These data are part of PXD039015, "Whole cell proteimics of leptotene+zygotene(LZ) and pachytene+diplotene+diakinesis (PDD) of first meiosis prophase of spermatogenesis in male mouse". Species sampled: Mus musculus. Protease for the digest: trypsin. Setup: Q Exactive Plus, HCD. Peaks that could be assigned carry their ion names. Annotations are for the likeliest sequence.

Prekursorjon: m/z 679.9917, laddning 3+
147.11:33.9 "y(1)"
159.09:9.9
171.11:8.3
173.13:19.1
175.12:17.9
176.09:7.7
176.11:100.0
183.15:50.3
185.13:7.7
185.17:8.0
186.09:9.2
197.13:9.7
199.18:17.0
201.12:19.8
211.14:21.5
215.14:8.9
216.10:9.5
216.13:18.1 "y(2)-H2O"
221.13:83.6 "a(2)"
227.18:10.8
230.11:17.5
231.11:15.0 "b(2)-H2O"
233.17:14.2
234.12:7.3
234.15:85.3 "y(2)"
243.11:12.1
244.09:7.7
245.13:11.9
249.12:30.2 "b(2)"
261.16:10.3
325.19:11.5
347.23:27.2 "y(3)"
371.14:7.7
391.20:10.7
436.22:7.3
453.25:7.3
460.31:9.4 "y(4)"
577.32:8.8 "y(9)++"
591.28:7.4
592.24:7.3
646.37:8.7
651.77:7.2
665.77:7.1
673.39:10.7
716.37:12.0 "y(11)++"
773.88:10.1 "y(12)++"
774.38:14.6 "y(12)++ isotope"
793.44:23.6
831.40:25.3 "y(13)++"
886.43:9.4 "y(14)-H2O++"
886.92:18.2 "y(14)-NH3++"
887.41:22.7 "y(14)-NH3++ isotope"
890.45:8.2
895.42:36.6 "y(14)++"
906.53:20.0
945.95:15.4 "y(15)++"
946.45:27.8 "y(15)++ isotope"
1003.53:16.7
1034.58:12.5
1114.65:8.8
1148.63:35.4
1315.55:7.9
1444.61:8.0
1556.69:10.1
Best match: FTQDDYDRFENFLISK (confidence 99%)
Mods: none
Bonds covered: 10 of 15
Protein match: NACHT, LRR and PYD domains-containing protein 4C (Nlrp4c, Q3TKR3)
Residues whose order the peaks leave open: Y6-D7, R8-F12